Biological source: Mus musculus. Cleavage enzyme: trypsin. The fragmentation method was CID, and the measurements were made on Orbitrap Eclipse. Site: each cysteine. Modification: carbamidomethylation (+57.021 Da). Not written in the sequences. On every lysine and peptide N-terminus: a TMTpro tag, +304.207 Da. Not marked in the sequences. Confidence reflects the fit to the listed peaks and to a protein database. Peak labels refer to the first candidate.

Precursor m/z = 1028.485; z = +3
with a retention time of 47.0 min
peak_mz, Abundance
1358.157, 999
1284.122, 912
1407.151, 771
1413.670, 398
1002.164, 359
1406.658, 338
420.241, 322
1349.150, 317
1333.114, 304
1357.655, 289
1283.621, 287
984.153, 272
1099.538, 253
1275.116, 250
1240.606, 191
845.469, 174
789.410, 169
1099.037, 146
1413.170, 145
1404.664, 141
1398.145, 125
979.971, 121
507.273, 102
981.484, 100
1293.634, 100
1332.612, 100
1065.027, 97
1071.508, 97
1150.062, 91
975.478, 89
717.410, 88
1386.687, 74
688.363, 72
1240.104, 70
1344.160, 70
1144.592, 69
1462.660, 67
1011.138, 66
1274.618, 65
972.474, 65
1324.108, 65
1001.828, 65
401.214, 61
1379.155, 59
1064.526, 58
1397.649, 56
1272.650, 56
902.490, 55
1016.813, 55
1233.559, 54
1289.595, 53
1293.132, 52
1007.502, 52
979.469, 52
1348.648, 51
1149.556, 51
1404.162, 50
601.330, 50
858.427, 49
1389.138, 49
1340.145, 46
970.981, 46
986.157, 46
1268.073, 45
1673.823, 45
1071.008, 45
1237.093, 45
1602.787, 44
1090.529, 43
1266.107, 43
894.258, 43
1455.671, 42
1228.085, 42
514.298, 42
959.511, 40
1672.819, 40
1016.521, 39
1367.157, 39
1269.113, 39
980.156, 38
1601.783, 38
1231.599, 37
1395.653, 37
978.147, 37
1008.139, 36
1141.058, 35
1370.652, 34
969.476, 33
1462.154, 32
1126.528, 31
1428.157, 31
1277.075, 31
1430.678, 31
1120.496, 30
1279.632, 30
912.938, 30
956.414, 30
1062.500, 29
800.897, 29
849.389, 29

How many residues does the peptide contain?
Residue count: 26.

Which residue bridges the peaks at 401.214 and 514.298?
Spacing 113.084 -> leucine or isoleucine (L/I), residue mass 113.084.

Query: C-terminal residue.
Arginine (R)

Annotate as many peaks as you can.
| m/z | ion |
|---|---|
| 401.214 | y3 |
| 514.298 | y4 |
| 601.330 | y5 |
| 688.363 | y6 |
| 789.410 | y7 |
| 956.414 | y8 |
| 849.389 | y15²⁺ |
| 1332.612 | y25²⁺ |
| 420.241 | b1 |
| 507.273 | b2 |
| 717.410 | b4 |
| 845.469 | b5 |
| 902.490 | b6 |
| 959.511 | b7 |
| 1144.592 | b9 |
| 1272.650 | b10 |
| 1386.687 | b11 |
| 1601.783 | b13 |
| 1672.819 | b14 |
| 1007.502 | b17²⁺ |
| 1064.526 | b18²⁺ |
| 858.427 | y8-H3PO4 |
| 972.474 | y9-H3PO4 |
| 1071.008 | y21-H3PO4²⁺ |
| 1240.104 | y24-H3PO4²⁺ |
| 1283.621 | y25-H3PO4²⁺ |
| 1099.037 | b19-H3PO4²⁺ |
| 1149.556 | b20-H3PO4²⁺ |
| 1233.559 | b21-NH3²⁺ |
| 1277.075 | b22-NH3²⁺ |
| 1293.132 | b23-H3PO4²⁺ |
| 1333.114 | b23-H2O²⁺ |
| 1357.655 | b24-H3PO4²⁺ |
| 1397.649 | b24-H2O²⁺ |
| 1065.027 | b18²⁺+i |
| 1071.508 | y21-H3PO4²⁺+i |
| 1099.538 | b19-H3PO4²⁺+i |
| 1150.062 | b20-H3PO4²⁺+i |
| 1240.606 | y24-H3PO4²⁺+i |
| 1293.634 | b23-H3PO4²⁺+i |
| 1398.145 | b24-H2O²⁺+i |
| 1602.787 | b13+i |
| 1673.823 | b14+i |

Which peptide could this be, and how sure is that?
DSPLQGGGQQNSQAGQRNS[Phospho]TSSIEPR, 0.98

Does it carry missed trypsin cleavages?
1 altogether: after R17.

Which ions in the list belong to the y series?
y3, y4, y5, y6, y7, y8, y15 and y25.